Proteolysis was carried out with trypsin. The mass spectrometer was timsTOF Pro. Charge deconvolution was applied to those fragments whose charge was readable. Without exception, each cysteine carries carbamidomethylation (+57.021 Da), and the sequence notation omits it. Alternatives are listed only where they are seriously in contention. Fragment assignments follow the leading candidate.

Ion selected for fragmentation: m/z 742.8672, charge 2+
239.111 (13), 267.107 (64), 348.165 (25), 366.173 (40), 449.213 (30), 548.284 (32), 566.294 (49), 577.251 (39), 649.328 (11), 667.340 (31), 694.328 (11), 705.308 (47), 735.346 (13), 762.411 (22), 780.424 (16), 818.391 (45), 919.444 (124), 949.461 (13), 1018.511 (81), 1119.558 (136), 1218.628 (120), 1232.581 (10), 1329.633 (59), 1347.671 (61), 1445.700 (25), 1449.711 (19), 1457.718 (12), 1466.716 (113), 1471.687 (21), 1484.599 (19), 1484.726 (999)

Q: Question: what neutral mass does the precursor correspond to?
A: Multiplying (m/z − 1.00728) by 2 gives a neutral mass of 1483.720 Da.

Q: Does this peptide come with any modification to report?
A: No, there is none to report.

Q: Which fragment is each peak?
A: 577.251 = y5 | 705.308 = y6 +Q | 818.391 = y7 +L | 919.444 = y8 +T | 1018.511 = y9 +V | 1119.558 = y10 +T | 1218.628 = y11 +V | 1347.671 = y12 +E | 267.107 = b2 +HE | 366.173 = b3 +V | 566.294 = b5 +TV | 667.340 = b6 +T | 780.424 = b7 +L | 348.165 = b3-H2O | 449.213 = b4-H2O | 548.284 = b5-H2O | 649.328 = b6-H2O | 762.411 = b7-H2O | 239.111 = a2 | 1484.726 = parent

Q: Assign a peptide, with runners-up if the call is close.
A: HEVTVTLQCAGNR, 99%

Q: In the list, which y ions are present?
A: y5, y6, y7, y8, y9, y10, y11 and y12.

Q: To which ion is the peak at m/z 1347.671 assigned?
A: Peak m/z 1347.671 -> y12: the last 12 residues (EVTVTLQCAGNR), charge 1+.